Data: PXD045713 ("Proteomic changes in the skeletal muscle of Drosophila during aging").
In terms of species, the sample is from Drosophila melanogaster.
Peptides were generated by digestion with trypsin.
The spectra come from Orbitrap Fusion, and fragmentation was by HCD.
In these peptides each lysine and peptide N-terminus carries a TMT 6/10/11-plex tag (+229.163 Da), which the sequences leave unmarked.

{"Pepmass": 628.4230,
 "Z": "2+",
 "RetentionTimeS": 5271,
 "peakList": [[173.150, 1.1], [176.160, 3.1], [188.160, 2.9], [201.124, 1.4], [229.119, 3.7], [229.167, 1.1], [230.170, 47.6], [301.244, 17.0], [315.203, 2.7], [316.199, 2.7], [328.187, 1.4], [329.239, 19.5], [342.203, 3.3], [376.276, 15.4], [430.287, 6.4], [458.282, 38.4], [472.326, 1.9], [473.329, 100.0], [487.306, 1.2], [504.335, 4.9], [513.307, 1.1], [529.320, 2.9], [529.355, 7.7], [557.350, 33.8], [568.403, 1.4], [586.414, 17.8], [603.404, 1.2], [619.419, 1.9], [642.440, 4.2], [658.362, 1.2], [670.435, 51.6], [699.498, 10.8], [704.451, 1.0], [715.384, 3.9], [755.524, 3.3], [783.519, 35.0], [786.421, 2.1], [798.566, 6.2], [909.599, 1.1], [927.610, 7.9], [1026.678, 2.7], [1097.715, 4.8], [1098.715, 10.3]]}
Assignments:
376.276 y1
473.329 y2
586.414 y3
699.498 y4
798.566 y5
927.610 y6
329.239 b1
458.282 b2
557.350 b3
670.435 b4
783.519 b5
568.403 y3-H2O
909.599 y6-H2O
301.244 a1
430.287 a2
529.355 a3
642.440 a4
755.524 a5
619.419 parent-H2O^2
201.124 int(EV-CO)
229.119 int(EV)
342.203 int(EVL)
230.170 tag ion
Assignment: VEVLLPK
Confidence: very high, 99%
Mods: only the fixed ones
Bond coverage: 6 of 6
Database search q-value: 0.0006
Protein match: Serpin, putative (Spn43Ab, Q9U5W8)
Protein positions: 284-290
Organism: Drosophila melanogaster
Neutral mass: 1254.831 Da
Residues whose order the peaks leave open: none